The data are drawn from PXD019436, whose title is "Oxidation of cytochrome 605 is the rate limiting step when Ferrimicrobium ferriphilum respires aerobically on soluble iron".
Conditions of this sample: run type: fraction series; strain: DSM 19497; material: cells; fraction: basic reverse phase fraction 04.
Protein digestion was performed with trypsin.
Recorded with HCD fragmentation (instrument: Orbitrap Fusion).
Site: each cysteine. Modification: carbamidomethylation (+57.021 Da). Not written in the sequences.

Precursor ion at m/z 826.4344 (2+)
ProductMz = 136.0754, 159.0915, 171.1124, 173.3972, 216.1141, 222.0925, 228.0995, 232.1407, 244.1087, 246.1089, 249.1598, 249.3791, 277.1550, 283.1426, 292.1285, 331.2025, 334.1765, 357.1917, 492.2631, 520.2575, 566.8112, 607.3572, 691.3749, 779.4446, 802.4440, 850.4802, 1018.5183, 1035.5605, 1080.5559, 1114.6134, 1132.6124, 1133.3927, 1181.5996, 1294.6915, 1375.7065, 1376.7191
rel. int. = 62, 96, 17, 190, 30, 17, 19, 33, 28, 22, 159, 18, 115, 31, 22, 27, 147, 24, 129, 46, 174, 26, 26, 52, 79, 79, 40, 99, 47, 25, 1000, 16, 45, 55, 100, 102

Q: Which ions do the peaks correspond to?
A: 232.1407 y2 +GR | 607.3572 y5 +YLV | 779.4446 y7 +TA | 850.4802 y8 +A | 1035.5605 y10 +GQ | 1132.6124 y11 +P | 566.8112 y11²⁺ | 1375.7065 y13 +GW | 277.1550 b2 +YI | 334.1765 b3 +G | 520.2575 b4 +W | 249.1598 a2 | 492.2631 a4 | 171.1124 internal IG | 216.1141 internal GW-CO | 244.1087 internal GW | 283.1426 internal PGQ | 357.1917 internal IGW | 136.0754 immonium Y | 159.0915 immonium W | 1376.7191 y13 isotope

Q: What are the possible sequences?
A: YIGWPGQATAYLVGR, 0.99

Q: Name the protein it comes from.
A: DUF885 domain-containing protein (FEAC_28530, A0A0D8FQJ5), residues 504 to 518.